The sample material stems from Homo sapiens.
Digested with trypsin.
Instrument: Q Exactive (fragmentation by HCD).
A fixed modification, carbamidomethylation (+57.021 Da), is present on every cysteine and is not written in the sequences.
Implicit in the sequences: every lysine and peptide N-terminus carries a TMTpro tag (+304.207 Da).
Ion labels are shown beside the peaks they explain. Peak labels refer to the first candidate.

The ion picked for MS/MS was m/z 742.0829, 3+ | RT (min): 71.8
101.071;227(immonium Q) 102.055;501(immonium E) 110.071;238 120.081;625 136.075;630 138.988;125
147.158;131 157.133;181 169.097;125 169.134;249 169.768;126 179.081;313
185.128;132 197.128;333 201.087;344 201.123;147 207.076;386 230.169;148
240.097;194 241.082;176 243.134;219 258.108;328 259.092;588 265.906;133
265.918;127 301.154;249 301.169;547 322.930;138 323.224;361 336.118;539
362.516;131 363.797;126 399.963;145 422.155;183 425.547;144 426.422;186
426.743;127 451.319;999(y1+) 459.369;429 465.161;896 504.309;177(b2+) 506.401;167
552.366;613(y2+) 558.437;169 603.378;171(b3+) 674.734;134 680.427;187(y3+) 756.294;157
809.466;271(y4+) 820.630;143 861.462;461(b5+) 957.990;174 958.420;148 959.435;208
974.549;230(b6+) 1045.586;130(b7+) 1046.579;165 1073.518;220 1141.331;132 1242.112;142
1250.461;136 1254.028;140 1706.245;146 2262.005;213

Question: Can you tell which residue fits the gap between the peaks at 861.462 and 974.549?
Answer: Delta = 113.087; match: leucine or isoleucine (L/I) (residue mass 113.084).

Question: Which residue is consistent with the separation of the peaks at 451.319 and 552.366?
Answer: A residue mass of 101.048, that of threonine (T), matches the observed gap of 101.047.

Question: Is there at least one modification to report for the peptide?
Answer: No, none to report.

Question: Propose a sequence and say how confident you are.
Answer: QAVEELAEQLEQTK [99%]

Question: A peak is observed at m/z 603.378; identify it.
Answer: For m/z 603.378, the assignment is b3+: the first 3 residues (QAV), charge 1+.

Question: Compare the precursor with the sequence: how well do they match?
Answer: The error is +1.1 ppm relative to the theoretical m/z of 742.0821.